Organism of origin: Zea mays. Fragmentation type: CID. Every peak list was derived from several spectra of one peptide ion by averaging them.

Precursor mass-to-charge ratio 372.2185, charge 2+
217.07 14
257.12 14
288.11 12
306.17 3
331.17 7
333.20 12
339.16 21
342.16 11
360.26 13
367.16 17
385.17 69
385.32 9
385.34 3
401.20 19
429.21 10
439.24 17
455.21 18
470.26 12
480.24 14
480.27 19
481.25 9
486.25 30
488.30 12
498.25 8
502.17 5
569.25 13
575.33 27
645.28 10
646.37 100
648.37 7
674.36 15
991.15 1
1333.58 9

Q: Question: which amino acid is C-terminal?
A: K, lysine.

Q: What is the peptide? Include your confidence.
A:
1) PASELVK (prob. 99%)

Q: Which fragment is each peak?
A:
- 646.37: y6
- 385.17: b4
- 575.33: y5
- 401.20: internal ASEL
- 367.16: b4-H2O
- 480.24: b5-H2O
- 288.11: internal ASE
- 488.30: y4
- 470.26: a5
- 481.25: b5-H2O M+1
- 498.25: b5

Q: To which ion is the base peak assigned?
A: Peak at m/z 646.37, assigned y6: the last 6 residues (ASELVK), charge 1+.

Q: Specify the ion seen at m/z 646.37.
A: The ion observed at m/z 646.37 is y6. It represents the last 6 residues (ASELVK), charge 1+.